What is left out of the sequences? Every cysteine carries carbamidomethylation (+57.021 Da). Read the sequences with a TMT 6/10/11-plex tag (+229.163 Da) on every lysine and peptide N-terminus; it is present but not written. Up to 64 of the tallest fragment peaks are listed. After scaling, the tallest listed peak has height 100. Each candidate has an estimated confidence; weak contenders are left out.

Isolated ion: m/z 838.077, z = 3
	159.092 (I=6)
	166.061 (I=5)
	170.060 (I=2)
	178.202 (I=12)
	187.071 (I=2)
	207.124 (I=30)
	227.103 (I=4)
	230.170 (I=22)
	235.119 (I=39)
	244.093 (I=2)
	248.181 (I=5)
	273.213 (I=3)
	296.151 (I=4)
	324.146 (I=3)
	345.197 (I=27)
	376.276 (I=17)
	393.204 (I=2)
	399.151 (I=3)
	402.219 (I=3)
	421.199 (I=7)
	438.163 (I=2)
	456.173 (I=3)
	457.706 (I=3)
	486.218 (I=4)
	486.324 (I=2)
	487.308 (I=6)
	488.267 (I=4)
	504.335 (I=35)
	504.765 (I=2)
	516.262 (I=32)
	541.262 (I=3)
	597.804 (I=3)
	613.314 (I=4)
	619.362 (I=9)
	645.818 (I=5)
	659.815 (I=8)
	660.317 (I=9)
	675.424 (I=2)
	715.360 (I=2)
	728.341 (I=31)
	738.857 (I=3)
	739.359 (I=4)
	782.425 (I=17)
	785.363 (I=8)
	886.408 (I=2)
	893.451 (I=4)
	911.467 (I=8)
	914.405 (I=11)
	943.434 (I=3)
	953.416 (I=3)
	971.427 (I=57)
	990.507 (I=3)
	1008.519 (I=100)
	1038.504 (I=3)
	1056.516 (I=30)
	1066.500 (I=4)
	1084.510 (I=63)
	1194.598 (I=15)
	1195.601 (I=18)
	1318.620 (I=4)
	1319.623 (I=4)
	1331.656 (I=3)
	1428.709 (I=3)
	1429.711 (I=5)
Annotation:
376.276 → y1+
1195.601 → y7+
1429.711 → y9+
715.360 → y9++
893.451 → y13++
1084.510 → y17++
345.197 → b1+
402.219 → b2+
516.262 → b3+
613.314 → b4+
487.308 → y2-H2O+
953.416 → b8-NH3+
1066.500 → b9-NH3+
488.267 → a3+
244.093 → internal GEG
421.199 → internal PHW
159.092 → immonium W
230.170 → cleaved tag
Candidates, best first:
- N[Deamidated]GNPNGEGLPHWPEYDEK - about even, 55%

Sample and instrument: The specimen is from Mus musculus. Experimental condition: run type: fraction series; material: liver; genotype: Hlcs floxed; time: 24 h fasted; tmt mix: eGFP-injected control and iCre-injected Hlcs liver knockout; fraction: 19. The protein sample was treated with trypsin for digestion. Instrument and fragmentation method: Orbitrap Fusion Lumos, HCD.